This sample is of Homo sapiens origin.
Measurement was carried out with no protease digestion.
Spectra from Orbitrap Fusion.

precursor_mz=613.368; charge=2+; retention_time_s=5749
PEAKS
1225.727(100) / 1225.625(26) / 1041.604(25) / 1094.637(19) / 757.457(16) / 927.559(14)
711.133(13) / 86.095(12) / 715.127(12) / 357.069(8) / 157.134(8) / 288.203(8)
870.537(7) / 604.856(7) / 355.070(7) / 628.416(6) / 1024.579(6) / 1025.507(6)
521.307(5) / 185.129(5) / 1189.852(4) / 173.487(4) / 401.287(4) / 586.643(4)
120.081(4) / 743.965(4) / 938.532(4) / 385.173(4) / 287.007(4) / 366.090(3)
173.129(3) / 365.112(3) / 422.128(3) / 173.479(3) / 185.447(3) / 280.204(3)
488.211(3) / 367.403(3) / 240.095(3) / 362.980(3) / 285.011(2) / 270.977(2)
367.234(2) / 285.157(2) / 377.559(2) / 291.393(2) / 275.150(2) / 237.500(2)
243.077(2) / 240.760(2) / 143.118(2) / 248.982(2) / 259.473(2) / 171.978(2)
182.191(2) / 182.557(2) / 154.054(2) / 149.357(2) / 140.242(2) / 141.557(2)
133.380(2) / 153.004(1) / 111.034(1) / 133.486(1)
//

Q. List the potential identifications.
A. ALNGLENILRL
Conf.: almost certain

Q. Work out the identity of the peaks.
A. {"86.095": "Imm-L/I", "157.134": "a2", "185.129": "b2", "285.157": "internal LNG", "288.203": "y2", "401.287": "y3", "521.307": "y9^2", "604.856": "p-17^2", "628.416": "y5", "757.457": "y6", "870.537": "y7", "927.559": "y8", "938.532": "b9", "1024.579": "y9-17", "1041.604": "y9", "1094.637": "b10", "1225.727": "p"}

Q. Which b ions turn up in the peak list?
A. b2, b9 and b10.

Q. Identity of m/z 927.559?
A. You are looking at y8 at m/z 927.559, which corresponds to the last 8 residues (GLENILRL), charge 1+.